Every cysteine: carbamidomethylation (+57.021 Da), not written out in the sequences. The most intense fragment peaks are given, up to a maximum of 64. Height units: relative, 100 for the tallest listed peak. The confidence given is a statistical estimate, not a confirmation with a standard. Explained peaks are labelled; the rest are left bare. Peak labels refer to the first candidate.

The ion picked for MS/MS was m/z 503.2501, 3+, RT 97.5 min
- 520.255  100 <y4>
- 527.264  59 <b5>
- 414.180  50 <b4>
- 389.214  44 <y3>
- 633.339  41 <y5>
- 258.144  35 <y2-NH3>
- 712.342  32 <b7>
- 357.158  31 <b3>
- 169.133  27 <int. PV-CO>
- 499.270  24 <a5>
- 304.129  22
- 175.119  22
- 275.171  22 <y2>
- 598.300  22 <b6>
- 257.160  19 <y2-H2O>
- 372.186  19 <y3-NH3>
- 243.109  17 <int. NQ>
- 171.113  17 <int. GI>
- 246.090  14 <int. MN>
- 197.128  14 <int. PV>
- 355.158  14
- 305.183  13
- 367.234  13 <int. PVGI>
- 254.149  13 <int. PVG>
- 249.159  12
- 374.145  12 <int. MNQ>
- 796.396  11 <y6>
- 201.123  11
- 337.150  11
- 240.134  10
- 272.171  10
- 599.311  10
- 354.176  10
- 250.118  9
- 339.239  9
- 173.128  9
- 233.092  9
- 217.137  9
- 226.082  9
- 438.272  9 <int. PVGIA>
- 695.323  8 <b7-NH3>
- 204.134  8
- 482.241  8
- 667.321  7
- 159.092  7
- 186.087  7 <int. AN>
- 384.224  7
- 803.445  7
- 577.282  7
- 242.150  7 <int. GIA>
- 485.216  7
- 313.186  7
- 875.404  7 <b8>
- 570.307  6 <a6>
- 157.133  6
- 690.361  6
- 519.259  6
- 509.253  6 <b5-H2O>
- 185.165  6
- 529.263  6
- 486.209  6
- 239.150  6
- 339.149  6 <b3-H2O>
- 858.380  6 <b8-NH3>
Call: CPVGIANYLMNQK, probability 99%
PTMs: only the fixed ones; Molecular formula: C65H106N18O19S2; Matched intensity: 69%; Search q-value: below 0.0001; Protein match: Ribonuclease E (rne, Q5LS75); Observed mass: 1506.728 Da; Order taken from the database: C1-V3, Q12-K13

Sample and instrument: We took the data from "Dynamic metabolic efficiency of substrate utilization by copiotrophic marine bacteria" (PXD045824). Species listed for the study: Alteromonas macleodii and Ruegeria pomeroyi DSS-3. The sample: strain: DSS-3; material: cells; medium: glucose + acetate. Protease for the digest: trypsin. Run on Orbitrap Fusion.